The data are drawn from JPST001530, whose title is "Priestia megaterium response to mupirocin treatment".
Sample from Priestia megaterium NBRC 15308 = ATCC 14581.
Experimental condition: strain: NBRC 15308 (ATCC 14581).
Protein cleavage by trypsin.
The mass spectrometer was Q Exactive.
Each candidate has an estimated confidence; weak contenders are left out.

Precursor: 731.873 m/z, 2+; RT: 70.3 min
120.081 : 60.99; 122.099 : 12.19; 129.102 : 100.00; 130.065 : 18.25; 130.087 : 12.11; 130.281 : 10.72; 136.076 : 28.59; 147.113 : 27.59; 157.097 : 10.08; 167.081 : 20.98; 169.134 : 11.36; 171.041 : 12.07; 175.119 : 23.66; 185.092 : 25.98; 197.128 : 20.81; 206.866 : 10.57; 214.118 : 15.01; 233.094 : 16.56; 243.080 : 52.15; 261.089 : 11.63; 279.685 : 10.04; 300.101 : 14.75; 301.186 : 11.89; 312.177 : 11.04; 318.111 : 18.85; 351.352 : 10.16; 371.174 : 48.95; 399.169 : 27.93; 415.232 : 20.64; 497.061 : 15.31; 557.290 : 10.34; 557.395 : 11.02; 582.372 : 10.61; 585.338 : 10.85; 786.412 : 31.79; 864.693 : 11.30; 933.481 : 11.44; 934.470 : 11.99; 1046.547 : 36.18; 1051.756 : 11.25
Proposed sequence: EMGVIFSNGLNGPK, confident
Mods: none | Chemical formula: C64H103N17O20S | Calculated mass: 1461.7286 Da | Intensity explained: 56% | Backbone bonds with an ion: 9 of 13 | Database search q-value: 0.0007 | Protein match: asparaginase (BG04_1270, A0A0B6A8G6) | Location: 286-299 | Species: Priestia megaterium | Order not shown by the fragments: E1-M2, S7-N8, G9-L10, G12-P13
Annotated peaks: 147.11 y1, 301.19 y3, 415.23 y4, 585.34 y6, 786.41 y8, 933.48 y9, 1046.55 y10, 261.09 b2, 318.11 b3, 129.10 y1-H2O, 130.09 y1-NH3, 243.08 b2-H2O, 300.10 b3-H2O, 399.17 b4-H2O, 233.09 a2, 157.10 GV internal, 120.08 immonium F